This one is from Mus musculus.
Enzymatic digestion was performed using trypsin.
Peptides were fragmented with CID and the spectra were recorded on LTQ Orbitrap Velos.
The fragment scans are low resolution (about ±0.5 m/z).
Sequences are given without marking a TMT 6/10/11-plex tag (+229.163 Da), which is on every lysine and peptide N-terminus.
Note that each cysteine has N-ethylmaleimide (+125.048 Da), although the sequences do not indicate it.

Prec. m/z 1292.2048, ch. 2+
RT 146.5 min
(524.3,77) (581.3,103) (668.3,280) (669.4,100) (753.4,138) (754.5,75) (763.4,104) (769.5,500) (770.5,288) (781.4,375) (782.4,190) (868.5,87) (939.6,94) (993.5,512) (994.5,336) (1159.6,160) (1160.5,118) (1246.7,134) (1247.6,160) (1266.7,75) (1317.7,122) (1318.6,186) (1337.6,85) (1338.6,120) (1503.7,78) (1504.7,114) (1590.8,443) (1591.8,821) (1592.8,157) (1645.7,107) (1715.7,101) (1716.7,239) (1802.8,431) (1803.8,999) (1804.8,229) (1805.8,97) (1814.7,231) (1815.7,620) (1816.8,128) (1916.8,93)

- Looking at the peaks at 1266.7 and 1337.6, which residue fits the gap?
  gap=70.9; residue=alanine (A); residue mass=71.0

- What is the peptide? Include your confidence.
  {"FFGSLPDSWASGYAVPVVTVVR": 0.99}

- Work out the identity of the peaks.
  b2 524.3; b3 581.3; b4 668.3; b4+i 669.4; a5 753.4; b5-H2O 763.4; y7 769.5; y7+i 770.5; b5 781.4; b5+i 782.4; y8 868.5; y9 939.6; b7 993.5; b7+i 994.5; y11 1159.6; y11+i 1160.5; y12 1246.7; b9 1266.7; y13 1317.7; b10 1337.6; y14 1503.7; y15 1590.8; b14 1715.7; y17 1802.8; b15 1814.7

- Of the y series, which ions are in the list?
  y7, y8, y9, y11, y12, y13, y14, y15 and y17.

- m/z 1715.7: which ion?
  What appears at m/z 1715.7 is b14, namely the first 14 residues (FFGSLPDSWASGYA), charge 1+.